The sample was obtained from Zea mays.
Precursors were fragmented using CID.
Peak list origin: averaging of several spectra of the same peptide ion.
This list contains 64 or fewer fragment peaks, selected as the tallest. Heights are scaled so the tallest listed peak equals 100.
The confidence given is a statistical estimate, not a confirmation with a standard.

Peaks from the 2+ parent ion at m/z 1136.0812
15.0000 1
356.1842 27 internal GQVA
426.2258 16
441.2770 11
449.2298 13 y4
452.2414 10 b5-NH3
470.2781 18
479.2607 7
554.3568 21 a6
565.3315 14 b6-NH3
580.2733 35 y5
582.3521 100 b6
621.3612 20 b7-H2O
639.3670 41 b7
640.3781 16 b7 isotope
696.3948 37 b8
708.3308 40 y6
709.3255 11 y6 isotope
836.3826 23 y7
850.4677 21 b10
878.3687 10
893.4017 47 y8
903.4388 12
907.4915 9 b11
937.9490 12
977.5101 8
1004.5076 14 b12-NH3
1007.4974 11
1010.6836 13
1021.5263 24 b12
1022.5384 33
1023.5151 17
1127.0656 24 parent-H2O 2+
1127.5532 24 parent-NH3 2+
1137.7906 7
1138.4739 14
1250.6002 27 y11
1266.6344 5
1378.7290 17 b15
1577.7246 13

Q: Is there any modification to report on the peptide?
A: No, none.

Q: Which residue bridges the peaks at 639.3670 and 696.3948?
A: The interval measures 57.0278 and matches glycine (G), residue mass 57.0215.

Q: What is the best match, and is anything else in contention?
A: IGQVAIGGPGGNPFLGQQMSSQK
Assignment confidence: 0.99

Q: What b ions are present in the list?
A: b6, b7, b8, b10, b11, b12 and b15.

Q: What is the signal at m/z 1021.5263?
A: The peak at m/z 1021.5263 is assigned to b12, which represents the first 12 residues (IGQVAIGGPGGN), charge 1+.

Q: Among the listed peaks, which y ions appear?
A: y4, y5, y6, y7, y8 and y11.